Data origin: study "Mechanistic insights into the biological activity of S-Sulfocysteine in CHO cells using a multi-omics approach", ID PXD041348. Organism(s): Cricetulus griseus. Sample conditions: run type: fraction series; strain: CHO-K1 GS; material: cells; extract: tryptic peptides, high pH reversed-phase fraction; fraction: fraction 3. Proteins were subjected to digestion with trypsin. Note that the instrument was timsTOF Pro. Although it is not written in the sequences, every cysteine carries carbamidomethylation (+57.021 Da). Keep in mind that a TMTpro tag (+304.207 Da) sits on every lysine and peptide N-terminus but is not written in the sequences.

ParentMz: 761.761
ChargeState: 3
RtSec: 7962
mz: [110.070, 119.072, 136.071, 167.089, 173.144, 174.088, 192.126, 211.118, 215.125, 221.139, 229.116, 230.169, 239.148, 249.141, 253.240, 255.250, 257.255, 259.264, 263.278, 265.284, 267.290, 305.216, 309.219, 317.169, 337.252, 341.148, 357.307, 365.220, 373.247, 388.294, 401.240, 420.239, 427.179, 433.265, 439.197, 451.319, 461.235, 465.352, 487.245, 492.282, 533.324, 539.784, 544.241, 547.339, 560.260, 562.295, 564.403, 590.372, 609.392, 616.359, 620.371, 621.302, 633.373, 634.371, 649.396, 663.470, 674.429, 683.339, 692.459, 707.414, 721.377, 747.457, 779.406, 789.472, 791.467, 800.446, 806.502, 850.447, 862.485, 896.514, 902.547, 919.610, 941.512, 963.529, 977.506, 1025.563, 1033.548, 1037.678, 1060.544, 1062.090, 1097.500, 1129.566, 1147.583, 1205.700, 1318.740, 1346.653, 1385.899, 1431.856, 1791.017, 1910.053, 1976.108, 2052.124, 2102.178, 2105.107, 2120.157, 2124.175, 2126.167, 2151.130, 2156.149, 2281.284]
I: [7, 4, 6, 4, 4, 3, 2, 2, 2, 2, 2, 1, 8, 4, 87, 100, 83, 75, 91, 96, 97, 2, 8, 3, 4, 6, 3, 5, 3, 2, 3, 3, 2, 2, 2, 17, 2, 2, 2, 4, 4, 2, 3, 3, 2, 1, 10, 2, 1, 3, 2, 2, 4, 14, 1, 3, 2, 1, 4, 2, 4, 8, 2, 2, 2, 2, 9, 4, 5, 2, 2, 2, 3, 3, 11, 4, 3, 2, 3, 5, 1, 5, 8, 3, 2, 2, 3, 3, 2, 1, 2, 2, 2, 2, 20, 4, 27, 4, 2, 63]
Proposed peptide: DLTLDDTSQALNQLK
How sure: 0.90
Calculated monoisotopic mass: 2282.2615 Da | Intensity explained: 10% | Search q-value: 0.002 | Precursor neutral mass: 2282.261 Da | Order taken from the database: S8-L11
Matched peaks:
451.319: y1
564.403: y2
692.459: y3
806.502: y4
1205.700: y8
420.239: b1
533.324: b2
634.371: b3
747.457: b4
862.485: b5
977.506: b6
789.472: y4-NH3
616.359: b3-H2O
1060.544: b7-H2O
1147.583: b8-H2O
305.216: whole tag